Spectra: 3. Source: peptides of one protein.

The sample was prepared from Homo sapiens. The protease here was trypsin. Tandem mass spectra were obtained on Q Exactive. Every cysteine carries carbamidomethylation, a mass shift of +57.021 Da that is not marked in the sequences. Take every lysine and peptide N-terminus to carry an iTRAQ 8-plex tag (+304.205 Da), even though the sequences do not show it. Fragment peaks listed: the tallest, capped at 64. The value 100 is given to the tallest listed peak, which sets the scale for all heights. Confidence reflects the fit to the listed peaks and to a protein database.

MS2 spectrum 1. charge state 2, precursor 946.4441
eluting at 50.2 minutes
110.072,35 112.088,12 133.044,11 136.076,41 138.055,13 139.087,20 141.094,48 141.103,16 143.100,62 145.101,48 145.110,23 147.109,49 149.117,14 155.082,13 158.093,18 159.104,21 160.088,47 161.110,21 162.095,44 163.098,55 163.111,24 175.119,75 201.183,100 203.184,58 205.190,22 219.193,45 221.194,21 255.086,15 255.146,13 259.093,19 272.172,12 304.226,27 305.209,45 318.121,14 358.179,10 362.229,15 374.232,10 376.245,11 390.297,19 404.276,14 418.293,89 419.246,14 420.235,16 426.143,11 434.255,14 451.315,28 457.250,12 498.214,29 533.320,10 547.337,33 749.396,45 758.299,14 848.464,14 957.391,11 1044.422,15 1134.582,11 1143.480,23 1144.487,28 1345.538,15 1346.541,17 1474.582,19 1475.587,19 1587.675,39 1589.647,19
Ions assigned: 112.09 = immonium R-NH3, 133.04 = immonium C(cam), 136.08 = immonium Y, 158.09 = y1-NH3, 175.12 = y1, 305.21 = tag ion, 318.12 = y2-NH3, 390.30 = a1, 418.29 = b1, 498.21 = y3, 547.34 = b2, 749.40 = b4, 758.30 = y5, 848.46 = b5, 957.39 = y7, 1044.42 = y8, 1134.58 = b8, 1143.48 = y9, 1144.49 = y9 isotope, 1345.54 = y11, 1346.54 = y11 isotope, 1474.58 = y12, 1475.59 = y12 isotope
Proposed peptide: LESDVSAQMEYCR
How sure: 0.99

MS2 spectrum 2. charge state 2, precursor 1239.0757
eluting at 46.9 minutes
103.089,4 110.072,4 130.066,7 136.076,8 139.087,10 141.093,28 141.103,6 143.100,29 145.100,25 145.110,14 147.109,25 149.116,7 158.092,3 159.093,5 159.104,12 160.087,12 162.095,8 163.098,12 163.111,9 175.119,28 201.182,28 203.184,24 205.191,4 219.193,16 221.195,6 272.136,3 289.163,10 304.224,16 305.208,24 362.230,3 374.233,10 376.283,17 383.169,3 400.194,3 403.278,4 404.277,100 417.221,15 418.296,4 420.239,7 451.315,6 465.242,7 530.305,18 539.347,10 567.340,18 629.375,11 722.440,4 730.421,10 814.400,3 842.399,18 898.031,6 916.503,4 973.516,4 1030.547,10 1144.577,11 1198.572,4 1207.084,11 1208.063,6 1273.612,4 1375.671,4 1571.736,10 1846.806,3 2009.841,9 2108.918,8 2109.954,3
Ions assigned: 136.08 = immonium Y, 158.09 = y1-NH3, 159.09 = immonium W, 175.12 = y1, 272.14 = y2-NH3, 289.16 = y2, 376.28 = a1, 400.19 = y3-NH3, 404.28 = b1, 417.22 = y3, 530.31 = y4, 539.35 = a2, 567.34 = b2, 629.38 = y5, 730.42 = y6, 842.40 = b4, 916.50 = y7, 973.52 = y8, 1030.55 = y9, 1144.58 = y10, 1207.08 = precursor-CH4SO++, 1273.61 = y11, 1846.81 = y16-CH4SO
Proposed peptide: VYCDM(+15.99)NTENGGWTVIQNR
How sure: 0.99

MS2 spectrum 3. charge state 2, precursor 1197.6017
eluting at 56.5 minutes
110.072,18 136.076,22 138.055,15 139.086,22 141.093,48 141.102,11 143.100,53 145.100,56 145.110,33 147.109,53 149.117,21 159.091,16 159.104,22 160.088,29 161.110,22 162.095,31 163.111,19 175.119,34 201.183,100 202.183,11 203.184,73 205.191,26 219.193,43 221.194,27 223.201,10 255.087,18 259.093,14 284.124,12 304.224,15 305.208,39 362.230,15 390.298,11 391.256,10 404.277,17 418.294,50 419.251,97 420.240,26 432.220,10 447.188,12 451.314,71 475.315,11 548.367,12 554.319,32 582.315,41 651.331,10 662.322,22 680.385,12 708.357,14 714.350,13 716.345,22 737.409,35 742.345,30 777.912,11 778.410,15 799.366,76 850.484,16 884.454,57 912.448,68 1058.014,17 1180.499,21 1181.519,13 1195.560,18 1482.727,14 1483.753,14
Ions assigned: 136.08 = immonium Y, 159.09 = immonium W, 284.12 = int(PGE), 305.21 = tag ion, 391.26 = a1, 419.25 = b1, 447.19 = int(PGEY), 451.31 = y1, 554.32 = a2, 582.32 = b2, 680.39 = y3, 714.35 = a3, 737.41 = y4, 742.35 = b3, 799.37 = b4, 850.48 = y5, 884.45 = a5, 912.45 = b5, 1195.56 = b8, 1482.73 = y10
Proposed peptide: NYCGLPGEYWLGNDK
How sure: 0.99

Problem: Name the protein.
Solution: Fibrinogen beta chain (FGB, P02675).

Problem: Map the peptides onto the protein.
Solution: LESDVSAQMEYCR (212-224), VYCDMNTENGGWTVIQNR (268-285), NYCGLPGEYWLGNDK (314-328).

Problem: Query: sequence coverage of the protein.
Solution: covered=46; length=491 residues; coverage=9%